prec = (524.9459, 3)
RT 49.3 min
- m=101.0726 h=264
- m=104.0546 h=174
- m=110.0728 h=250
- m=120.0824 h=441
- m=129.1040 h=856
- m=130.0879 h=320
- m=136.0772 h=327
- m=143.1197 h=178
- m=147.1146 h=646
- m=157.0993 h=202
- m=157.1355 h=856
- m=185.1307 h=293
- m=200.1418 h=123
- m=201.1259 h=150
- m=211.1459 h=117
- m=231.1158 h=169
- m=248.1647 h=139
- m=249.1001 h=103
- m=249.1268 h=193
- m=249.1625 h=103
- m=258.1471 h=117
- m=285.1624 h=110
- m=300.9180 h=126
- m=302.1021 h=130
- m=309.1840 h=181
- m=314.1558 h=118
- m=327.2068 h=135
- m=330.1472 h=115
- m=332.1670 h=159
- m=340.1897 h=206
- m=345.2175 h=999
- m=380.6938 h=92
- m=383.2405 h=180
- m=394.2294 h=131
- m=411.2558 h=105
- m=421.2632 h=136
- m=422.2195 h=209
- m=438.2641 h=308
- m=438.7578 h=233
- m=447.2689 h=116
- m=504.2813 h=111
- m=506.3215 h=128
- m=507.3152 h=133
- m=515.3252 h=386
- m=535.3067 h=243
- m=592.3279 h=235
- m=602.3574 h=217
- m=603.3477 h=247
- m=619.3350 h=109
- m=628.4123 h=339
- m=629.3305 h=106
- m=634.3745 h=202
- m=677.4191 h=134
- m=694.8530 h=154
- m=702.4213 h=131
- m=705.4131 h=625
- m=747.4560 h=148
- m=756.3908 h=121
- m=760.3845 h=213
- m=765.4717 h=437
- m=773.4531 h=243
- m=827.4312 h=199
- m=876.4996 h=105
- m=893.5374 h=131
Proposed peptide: AIMSLMVAHGMGVQK (fairly high)
Chemical formula: C67H117N19O18S3 | Precursor mass error: +11.0 ppm | Intensity explained: 32% | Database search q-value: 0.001 | Neutral mass: 1571.816 Da
Matched peaks:
| m/z | ion |
|---|---|
| 147.1146 | y1 |
| 619.3350 | y6 |
| 756.3908 | y7 |
| 827.4312 | y8 |
| 629.3305 | y12^2 |
| 694.8530 | y13^2 |
| 185.1307 | b2 |
| 129.1040 | y1-H2O |
| 130.0879 | y1-NH3 |
| 258.1471 | y2-NH3 |
| 157.1355 | a2 |
| 314.1558 | int. IMS-H2O |
| 332.1670 | int. IMS |
| 101.0726 | Q immonium |
| 104.0546 | M immonium |
| 110.0728 | H immonium |

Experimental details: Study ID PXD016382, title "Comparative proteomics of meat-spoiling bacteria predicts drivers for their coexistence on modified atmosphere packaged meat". Recorded for this sample: material: bacterial cells; medium: meat simulation medium; time: exponential growth phase. Digestion protease: trypsin. Recorded with HCD fragmentation (instrument: Q Exactive HF-X).